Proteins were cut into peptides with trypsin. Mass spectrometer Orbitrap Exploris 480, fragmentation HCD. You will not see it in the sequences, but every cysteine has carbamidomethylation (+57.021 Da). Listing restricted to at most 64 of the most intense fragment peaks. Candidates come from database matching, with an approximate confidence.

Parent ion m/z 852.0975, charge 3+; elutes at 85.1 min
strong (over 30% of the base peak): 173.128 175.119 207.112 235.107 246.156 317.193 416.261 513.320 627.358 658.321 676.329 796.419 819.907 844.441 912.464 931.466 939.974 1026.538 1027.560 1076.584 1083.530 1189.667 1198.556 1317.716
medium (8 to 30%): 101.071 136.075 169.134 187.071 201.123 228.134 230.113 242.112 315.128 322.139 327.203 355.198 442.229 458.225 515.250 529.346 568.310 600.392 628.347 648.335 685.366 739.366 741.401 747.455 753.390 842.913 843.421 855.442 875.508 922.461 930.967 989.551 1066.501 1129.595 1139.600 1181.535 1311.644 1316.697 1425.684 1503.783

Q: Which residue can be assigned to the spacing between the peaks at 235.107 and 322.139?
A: The spacing of 87.032 matches serine (S), whose residue mass is 87.032.

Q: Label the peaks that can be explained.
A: 175.12 [y1 +R] | 246.16 [y2 +A] | 317.19 [y3 +A] | 416.26 [y4 +V] | 627.36 [y6 +NP] | 741.40 [y7 +N] | 855.44 [y8 +N] | 912.46 [y9 +G] | 1083.53 [y11 +GN] | 1198.56 [y12 +D] | 1311.64 [y13 +L] | 1425.68 [y14 +N] | 939.97 [y19^2] | 235.11 [b2 +AY] | 322.14 [b3 +S] | 676.33 [b7] | 1129.60 [b12] | 1066.50 [y11-17] | 1181.54 [y12-17] | 930.97 [y19-18^2] | 931.47 [y19-17^2] | 658.32 [b7-18] | 207.11 [a2] | 648.34 [a7] | 228.13 [int LN] | 242.11 [int PSG] | 355.20 [int PSGL] | 568.31 [int PVGSLN] | 136.08 [Y immonium]

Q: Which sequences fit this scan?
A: AYSPSGLPVGSLNLDGNGNNNPVAAR - probable
Looks chimeric with: TVGEQLSNQFAIGLAR, 2+, precursor 852.46. Ions: 201.12 [b2] | 529.35 [y5] | 747.46 [y7] | 875.51 [y8] | 989.55 [y9] | 1076.58 [y10] | 1189.67 [y11] | 1503.78 [y14]